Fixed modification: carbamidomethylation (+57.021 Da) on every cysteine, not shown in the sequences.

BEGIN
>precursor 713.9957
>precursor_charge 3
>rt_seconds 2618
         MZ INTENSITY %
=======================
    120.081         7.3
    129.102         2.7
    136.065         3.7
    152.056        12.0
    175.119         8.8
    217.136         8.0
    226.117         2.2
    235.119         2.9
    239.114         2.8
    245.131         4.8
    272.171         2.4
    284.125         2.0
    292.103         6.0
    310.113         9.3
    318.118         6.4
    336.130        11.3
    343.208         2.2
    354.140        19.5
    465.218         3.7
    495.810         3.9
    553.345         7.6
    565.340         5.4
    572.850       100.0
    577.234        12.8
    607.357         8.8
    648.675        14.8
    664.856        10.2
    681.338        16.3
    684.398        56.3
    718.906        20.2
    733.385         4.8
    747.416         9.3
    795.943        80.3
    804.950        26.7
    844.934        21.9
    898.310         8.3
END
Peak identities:
- 175.12: y1 +R
- 343.21: y3 +PA
- 553.35: y5 +PL
- 495.81: y9^2
- 572.85: y11^2 +PG
- 733.39: y14^2 +PGS[Phospho]
- 354.14: b3 +DTH
- 607.36: y12-98^2
- 684.40: y14-98^2
- 844.93: y17-98^2
- 336.13: b3-18
- 577.23: b6-98
- 898.31: b9-98
- 681.34: p-98^3
- 226.12: GPA internal
- 235.12: HP internal
- 239.11: TH internal
Ranked matches:
1. DTHPGS[Phospho]PGS[Phospho]PGPALRPLPAR - 0.90
Theoretical neutral mass: 2138.9664 Da
Error: -0.5 ppm
Explained intensity: 55%
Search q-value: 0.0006
Neutral mass: 2138.965 Da

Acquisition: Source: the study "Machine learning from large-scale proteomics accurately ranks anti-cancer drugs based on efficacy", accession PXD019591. The biological source of the sample is Homo sapiens. Protein digestion was performed with trypsin. Instrument for these spectra: Q Exactive Plus.